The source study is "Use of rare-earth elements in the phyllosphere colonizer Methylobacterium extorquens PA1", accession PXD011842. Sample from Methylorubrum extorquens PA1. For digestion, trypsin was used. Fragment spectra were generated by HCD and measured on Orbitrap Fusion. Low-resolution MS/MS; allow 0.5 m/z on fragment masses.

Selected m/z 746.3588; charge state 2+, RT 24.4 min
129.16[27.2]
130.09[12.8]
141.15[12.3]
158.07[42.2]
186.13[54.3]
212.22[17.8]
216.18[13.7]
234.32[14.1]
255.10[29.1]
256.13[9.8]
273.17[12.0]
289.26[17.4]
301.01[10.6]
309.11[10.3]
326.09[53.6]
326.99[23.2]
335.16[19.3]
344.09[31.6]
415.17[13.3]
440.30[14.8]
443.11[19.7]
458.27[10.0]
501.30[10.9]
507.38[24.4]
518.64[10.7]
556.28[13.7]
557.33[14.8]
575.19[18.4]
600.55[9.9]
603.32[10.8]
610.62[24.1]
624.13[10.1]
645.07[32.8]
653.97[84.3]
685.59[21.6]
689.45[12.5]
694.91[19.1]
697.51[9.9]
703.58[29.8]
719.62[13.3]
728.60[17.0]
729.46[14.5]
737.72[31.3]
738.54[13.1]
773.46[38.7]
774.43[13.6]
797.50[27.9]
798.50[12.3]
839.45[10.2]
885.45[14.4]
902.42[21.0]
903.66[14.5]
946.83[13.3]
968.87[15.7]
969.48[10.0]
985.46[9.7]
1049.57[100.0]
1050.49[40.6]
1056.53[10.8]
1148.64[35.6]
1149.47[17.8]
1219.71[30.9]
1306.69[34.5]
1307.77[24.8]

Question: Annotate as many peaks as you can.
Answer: 234.32 is y_2 +SK, 335.16 is y_3 +T, 507.38 is y_5 +AT, 773.46 is y_7 +HE, 902.42 is y_8 +E, 1049.57 is y_9 +F, 1148.64 is y_10 +V, 1219.71 is y_11 +A, 610.62 is y_11(2+), 1306.69 is y_12 +S, 653.97 is y_12(2+), 689.45 is y_13(2+) +A, 186.13 is b_2 +NA, 273.17 is b_3 +S, 344.09 is b_4 +A, 985.46 is b_9, 1056.53 is b_10 +A, 129.16 is y_1-H2O, 216.18 is y_2-H2O, 885.45 is y_8-NH3, 645.07 is y_12-H2O(2+), 255.10 is b_3-H2O, 326.09 is b_4-H2O, 839.45 is b_8-NH3, 158.07 is a_2, 415.17 is a_5, 737.72 is precursor-H2O(2+), 774.43 is y_7+i, 1050.49 is y_9+i, 1149.47 is y_10+i, 1307.77 is y_12+i

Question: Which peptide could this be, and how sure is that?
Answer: NASAVFEHEATTSK - 99%

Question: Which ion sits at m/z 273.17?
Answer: It is b_3 at m/z 273.17: the first 3 residues (NAS), charge 1+.

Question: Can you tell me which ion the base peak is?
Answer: The ion observed at m/z 1049.57 is y_9. It represents the last 9 residues (FEHEATTSK), charge 1+.

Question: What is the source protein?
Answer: Fe-S cluster assembly protein SufB (sufB, A0AAX3WCG5), residues 420 to 433 (shared; other genes: 1).

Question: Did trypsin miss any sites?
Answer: No, none.